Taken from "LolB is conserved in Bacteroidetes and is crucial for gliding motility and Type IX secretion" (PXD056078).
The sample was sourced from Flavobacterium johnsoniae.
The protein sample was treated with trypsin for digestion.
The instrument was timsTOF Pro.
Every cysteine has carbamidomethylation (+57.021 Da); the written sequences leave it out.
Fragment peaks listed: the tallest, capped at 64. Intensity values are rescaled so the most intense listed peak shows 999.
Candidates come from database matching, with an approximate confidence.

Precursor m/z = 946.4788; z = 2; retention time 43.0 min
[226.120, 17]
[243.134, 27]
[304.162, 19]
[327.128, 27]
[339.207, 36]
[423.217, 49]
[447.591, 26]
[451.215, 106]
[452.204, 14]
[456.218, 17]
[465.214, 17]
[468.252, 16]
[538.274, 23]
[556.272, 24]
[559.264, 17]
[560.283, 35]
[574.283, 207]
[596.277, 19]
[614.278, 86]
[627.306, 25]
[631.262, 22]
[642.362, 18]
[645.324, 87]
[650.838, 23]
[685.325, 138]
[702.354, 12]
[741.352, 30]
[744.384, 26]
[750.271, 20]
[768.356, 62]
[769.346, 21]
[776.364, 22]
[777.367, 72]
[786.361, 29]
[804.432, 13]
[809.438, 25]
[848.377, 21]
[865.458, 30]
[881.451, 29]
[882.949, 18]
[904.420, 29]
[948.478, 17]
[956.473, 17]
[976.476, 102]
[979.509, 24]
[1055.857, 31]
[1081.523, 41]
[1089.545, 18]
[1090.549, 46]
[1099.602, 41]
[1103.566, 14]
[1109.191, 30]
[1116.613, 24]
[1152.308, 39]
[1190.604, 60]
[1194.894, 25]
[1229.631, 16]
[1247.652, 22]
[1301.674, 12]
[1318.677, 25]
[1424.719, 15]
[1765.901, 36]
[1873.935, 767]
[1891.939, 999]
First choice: QPLEYATISIMAPNDTK (confident)
Modifications: none | Elemental formula: C83H134N20O28S | Error: +1.8 ppm | Bond coverage: 9 of 16 | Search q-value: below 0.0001
Ions assigned:
* 574.283 = y5
* 645.324 = y6
* 776.364 = y7
* 976.476 = y9
* 1089.545 = y10
* 1190.604 = y11
* 1424.719 = y13
* 777.367 = y14++
* 226.120 = b2
* 339.207 = b3
* 468.252 = b4
* 702.354 = b6
* 1116.613 = b10
* 1247.652 = b11
* 1318.677 = b12
* 556.272 = y5-H2O
* 627.306 = y6-H2O
* 451.215 = b4-NH3
* 614.278 = b5-NH3
* 685.325 = b6-NH3
* 786.361 = b7-NH3
* 1229.631 = b11-H2O
* 1301.674 = b12-NH3